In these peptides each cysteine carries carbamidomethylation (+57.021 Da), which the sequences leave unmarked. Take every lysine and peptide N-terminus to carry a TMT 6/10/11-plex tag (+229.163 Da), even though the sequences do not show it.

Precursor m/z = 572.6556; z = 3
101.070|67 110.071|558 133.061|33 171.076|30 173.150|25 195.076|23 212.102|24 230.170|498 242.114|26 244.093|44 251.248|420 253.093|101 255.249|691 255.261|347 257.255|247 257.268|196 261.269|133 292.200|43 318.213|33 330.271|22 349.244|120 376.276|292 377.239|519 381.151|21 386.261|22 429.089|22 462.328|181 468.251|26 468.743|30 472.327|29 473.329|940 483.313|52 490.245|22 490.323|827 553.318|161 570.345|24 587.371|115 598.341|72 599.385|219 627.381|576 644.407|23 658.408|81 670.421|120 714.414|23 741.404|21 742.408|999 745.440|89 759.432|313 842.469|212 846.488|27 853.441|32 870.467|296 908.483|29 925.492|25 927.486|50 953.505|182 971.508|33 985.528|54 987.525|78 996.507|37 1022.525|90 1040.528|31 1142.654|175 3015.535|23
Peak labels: 376.276 (y1), 473.329 (y2), 587.371 (y3), 658.408 (y4), 745.440 (y5), 846.488 (y6), 377.239 (b1), 490.323 (b2), 627.381 (b3), 742.408 (b4), 870.467 (b5), 971.508 (b6), 570.345 (y3-NH3), 853.441 (b5-NH3), 953.505 (b6-H2O), 1040.528 (b7-H2O), 349.244 (a1), 462.328 (a2), 599.385 (a3), 714.414 (a4), 842.469 (a5), 212.102 (int NP), 244.093 (int DQ), 253.093 (int HD), 381.151 (int HDQ), 101.070 (immonium Q), 110.071 (immonium H), 230.170 (intact tag)
ID: FIHDQTSANPK
Match confidence: 99%
Explained intensity: 66% | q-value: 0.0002 | Precursor neutral mass: 1714.945 Da | Residues whose order the peaks leave open: none

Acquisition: Derived from Cyprinodon variegatus. Sample details: run type: fraction series; material: liver; sex: male; TMT mix: 5 ethinyl estradiol 100 ng/L pools and 5 solvent control (DMSO) pools; time: 7 days exposure. The sample was digested using trypsin. The measurements were made on LTQ Orbitrap Elite.